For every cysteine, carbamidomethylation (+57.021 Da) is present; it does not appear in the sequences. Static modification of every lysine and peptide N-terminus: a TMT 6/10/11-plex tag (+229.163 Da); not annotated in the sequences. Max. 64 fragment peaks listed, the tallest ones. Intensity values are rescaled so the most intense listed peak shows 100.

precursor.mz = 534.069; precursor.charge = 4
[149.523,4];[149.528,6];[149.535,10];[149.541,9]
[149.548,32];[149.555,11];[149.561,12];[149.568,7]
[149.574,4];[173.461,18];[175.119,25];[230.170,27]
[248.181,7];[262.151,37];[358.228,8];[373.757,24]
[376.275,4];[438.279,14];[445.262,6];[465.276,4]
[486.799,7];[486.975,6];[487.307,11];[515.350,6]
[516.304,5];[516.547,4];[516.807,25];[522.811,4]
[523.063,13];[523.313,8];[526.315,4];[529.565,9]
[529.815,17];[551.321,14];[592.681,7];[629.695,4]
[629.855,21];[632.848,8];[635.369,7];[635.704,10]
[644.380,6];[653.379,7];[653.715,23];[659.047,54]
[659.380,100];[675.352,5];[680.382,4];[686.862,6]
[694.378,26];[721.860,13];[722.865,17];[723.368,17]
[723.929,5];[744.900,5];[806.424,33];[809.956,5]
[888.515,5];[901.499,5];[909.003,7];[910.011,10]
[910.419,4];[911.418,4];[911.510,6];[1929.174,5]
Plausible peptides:
1. QSTEKPEETLKR - 99%
PTMs: only the fixed ones; Chemical formula: C84[13C]12H164N21[15N]3O29; Calculated monoisotopic mass: 2132.2410 Da; Backbone bonds with an ion: 8 of 11; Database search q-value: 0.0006; Protein: A-kinase anchor protein 12 (AKAP12, Q02952); Protein positions: 234-245; Protein's organism: Homo sapiens; Residues whose order the peaks leave open: T3-E4, P6-E7, L10-K11
Peaks accounted for:
[149.523,4] ?;[149.528,6] ?;[149.535,10] ?;[149.541,9] ?
[149.548,32] ?;[149.555,11] ?;[149.561,12] ?;[149.568,7] ?
[149.574,4] ?;[173.461,18] ?;[175.119,25] y1;[230.170,27] tag ion
[248.181,7] ?;[262.151,37] ?;[358.228,8] b1;[373.757,24] y4 2+
[376.275,4] ?;[438.279,14] y5 2+;[445.262,6] b2;[465.276,4] ?
[486.799,7] ?;[486.975,6] y8 3+;[487.307,11] ?;[515.350,6] y2-NH3
[516.304,5] ?;[516.547,4] ?;[516.807,25] b5 2+;[522.811,4] ?
[523.063,13] ?;[523.313,8] ?;[526.315,4] ?;[529.565,9] prec-H2O 4+
[529.815,17] prec-NH3 4+;[551.321,14] y7 2+;[592.681,7] y11 3+;[629.695,4] ?
[629.855,21] b7 2+;[632.848,8] ?;[635.369,7] ?;[635.704,10] ?
[644.380,6] ?;[653.379,7] ?;[653.715,23] b11 3+;[659.047,54] ?
[659.380,100] ?;[675.352,5] b4;[680.382,4] ?;[686.862,6] ?
[694.378,26] b8 2+;[721.860,13] ?;[722.865,17] ?;[723.368,17] ?
[723.929,5] ?;[744.900,5] b9 2+;[806.424,33] ?;[809.956,5] ?
[888.515,5] y11 2+;[901.499,5] ?;[909.003,7] ?;[910.011,10] ?
[910.419,4] ?;[911.418,4] ?;[911.510,6] ?;[1929.174,5] ?

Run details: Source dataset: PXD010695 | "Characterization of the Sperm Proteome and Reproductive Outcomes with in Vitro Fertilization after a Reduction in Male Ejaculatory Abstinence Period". Organism: Homo sapiens. Recorded for this sample: material: sperm from semen; clinical group: normal. Digestion protease: trypsin. Acquisition: HCD on Orbitrap Fusion.